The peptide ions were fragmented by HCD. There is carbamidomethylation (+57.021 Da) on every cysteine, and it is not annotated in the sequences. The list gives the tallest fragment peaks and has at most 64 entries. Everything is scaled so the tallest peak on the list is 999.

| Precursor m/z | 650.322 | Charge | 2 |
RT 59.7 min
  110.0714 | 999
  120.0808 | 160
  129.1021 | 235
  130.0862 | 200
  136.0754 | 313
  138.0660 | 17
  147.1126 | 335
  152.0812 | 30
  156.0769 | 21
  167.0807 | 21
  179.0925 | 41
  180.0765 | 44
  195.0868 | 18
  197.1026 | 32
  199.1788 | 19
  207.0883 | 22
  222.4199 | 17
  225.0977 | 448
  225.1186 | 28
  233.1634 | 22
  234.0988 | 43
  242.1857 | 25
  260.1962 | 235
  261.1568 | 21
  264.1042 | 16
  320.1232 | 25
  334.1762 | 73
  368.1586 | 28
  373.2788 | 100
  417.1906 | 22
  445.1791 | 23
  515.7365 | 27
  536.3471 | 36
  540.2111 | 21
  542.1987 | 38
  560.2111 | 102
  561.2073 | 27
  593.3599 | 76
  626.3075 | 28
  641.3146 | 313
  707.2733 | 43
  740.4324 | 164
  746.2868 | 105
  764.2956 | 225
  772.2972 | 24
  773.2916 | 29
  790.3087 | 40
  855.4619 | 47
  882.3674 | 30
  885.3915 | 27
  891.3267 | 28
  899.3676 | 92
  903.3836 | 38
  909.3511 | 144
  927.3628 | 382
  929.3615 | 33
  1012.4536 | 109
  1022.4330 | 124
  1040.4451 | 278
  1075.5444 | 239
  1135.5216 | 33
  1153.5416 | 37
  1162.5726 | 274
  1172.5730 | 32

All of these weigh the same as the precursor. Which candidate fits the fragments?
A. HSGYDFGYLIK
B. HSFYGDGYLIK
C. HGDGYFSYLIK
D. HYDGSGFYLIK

A = HSGYDFGYLIK. Per candidate, the matched b and y ions number 17 for A, 13 for B, 10 for C and 11 for D.

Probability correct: 99%
Annotation:
mz,ion
110.07,imm. H
120.08,imm. F
129.10,y1-H2O
130.09,y1-NH3
136.08,imm. Y
147.11,y1
197.10,a2
207.09,b2-H2O
225.10,b2
242.19,y2-H2O
260.20,y2
264.10,b3-H2O
320.12,internal-DFG
334.18,internal-GYL
368.16,internal-FGY
373.28,y3
417.19,a4
445.18,b4
536.35,y4
542.20,b5-H2O
560.21,b5
593.36,y5
641.31,parent-H2O++
707.27,b6
740.43,y6
746.29,b7-H2O
764.30,b7
855.46,y7
899.37,a8
909.35,b8-H2O
927.36,b8
1012.45,a9
1022.43,b9-H2O
1040.45,b9
1075.54,y9
1135.52,b10-H2O
1153.54,b10
1162.57,y10